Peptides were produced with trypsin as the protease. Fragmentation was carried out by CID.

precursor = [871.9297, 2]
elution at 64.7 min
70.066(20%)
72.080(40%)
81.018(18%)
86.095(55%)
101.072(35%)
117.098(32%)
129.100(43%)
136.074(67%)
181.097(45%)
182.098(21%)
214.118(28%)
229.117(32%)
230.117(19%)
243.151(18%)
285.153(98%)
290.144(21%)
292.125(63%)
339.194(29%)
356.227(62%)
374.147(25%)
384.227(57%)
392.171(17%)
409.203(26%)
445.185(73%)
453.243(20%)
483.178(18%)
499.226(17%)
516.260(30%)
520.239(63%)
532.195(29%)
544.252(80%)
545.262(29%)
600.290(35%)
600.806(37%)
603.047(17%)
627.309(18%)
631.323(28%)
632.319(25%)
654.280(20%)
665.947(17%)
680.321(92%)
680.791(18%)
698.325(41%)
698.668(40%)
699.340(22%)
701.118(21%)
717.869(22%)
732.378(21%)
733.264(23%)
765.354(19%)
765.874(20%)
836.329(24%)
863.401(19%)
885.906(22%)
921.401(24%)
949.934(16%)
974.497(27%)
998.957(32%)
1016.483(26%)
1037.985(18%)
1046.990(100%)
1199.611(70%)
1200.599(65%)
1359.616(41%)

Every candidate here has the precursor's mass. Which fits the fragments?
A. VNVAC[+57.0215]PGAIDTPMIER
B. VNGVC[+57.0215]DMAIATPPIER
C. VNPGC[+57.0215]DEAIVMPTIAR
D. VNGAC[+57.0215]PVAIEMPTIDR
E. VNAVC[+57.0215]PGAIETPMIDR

E = VNAVC[+57.0215]PGAIETPMIDR.

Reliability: confident
Fragment matches: {"285.153": "b3", "680.321": "y12²⁺", "544.252": "b5", "445.185": "NAVC[+57.0215] internal", "1199.611": "y11", "356.227": "a4", "384.227": "b4", "86.095": "Imm-L/I", "698.325": "b7", "1359.616": "y12", "72.080": "Imm-V", "516.260": "y4-H2O", "631.323": "y5", "214.118": "b2", "974.497": "y8", "732.378": "y6", "290.144": "y2", "70.066": "Imm-P"}